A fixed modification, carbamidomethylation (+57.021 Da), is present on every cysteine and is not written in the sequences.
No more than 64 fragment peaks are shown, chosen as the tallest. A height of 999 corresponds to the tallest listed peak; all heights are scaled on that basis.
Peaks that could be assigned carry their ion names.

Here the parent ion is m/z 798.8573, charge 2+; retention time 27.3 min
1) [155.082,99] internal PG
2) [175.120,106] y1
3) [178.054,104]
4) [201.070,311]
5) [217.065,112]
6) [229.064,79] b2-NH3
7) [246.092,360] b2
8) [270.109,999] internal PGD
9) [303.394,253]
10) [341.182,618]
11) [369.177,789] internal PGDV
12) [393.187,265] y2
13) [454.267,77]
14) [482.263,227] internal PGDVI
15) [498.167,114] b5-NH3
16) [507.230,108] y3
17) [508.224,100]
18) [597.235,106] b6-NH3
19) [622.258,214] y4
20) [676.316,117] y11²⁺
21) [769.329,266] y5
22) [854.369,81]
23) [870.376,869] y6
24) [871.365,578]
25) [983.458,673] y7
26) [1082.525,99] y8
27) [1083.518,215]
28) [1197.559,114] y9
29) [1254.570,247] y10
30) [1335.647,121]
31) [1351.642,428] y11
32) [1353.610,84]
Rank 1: MNPGDVITFDNW(diox)R, probability 90%
Mods: dioxidation on W12
Chemical formula: C69H101N19O23S
Backbone bonds with an ion: 11 of 12
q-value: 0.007
From protein: Gamma-butyrobetaine dioxygenase (BBOX1, O75936)
Species: Homo sapiens
Precursor neutral mass: 1595.700 Da

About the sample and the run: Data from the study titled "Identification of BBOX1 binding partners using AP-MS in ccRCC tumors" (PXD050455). The sample was taken from Homo sapiens. Proteins were proteolysed with trypsin. Mass spectrometer: Q Exactive HF. Fragmentation method: HCD.